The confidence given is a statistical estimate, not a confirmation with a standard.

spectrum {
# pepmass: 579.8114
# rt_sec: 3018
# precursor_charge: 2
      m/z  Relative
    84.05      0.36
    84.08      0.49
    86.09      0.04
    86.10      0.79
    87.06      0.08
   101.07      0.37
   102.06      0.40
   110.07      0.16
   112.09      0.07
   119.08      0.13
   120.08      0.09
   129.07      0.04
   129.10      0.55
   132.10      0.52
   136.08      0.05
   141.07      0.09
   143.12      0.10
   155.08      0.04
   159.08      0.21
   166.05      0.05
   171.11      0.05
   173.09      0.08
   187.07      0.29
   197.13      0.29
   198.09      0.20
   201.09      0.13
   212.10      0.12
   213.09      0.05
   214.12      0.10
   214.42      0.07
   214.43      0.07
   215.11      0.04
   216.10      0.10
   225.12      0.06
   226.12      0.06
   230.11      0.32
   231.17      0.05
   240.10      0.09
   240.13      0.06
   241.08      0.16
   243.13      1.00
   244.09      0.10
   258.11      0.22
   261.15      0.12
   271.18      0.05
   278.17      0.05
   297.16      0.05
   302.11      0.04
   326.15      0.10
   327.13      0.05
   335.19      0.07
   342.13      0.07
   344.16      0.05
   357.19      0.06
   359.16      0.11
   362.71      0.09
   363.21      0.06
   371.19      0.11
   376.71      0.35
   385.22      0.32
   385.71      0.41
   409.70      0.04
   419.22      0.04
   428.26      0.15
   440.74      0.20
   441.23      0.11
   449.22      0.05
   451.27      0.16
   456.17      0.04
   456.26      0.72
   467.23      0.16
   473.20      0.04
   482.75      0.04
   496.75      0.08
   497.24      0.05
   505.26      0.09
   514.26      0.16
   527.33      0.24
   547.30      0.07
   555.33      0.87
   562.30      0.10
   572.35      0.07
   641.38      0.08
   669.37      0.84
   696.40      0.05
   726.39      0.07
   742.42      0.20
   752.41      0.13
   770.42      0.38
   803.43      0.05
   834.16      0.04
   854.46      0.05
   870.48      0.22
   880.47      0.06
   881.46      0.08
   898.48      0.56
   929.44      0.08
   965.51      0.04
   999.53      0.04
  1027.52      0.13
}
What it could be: {"REAVVNTQEL": "99%"}
Molecular formula: C48H83N15O18
Error: +3.6 ppm
Intensity explained: 69%
Bonds covered: 7 of 9
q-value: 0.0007
Source protein: Pre-mRNA-processing-splicing factor 8 (PRPF8, Q6P2Q9)
Taxon: Homo sapiens
Precursor neutral mass: 1157.608 Da
Stretches of unproven order: R1-A3
Marked peaks:
mz,ion
84.05,immonium E-H2O
86.10,immonium L/I
87.06,immonium N
101.07,immonium Q
102.06,immonium E
112.09,immonium R-NH3
132.10,y1
143.12,int. AV-CO
171.11,int. AV
173.09,int. EA-CO
198.09,int. NT-H2O
201.09,int. EA
212.10,int. TQ-H2O
214.12,int. VN
216.10,int. NT
230.11,int. TQ
240.10,int. QE-H2O
243.13,y2-H2O
258.11,int. QE
261.15,y2
278.17,b5++
326.15,int. NTQ-H2O
335.19,b6++
344.16,int. NTQ
357.19,b3
359.16,int. TQE
371.19,y3-H2O
376.71,b7-H2O++
385.71,b7++
428.26,a4
440.74,b8-H2O++
441.23,b8-NH3++
456.26,b4
473.20,int. NTQE
505.26,b9-H2O++
514.26,b9++
527.33,a5
555.33,b5
641.38,a6
669.37,b6
742.42,a7
752.41,b7-H2O
770.42,b7
870.48,a8
880.47,b8-H2O
898.48,b8
999.53,a9
1027.52,b9

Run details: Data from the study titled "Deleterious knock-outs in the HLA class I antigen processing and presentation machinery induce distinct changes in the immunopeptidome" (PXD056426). organism=Homo sapiens. Experimental condition: strain: HAP1; material: cultured cells; extract: HLA class I immunopeptides (W6/32 immunoprecipitation). The experiment did not involve protease digestion of the sample. Instrument: Q Exactive HF; fragmentation: HCD.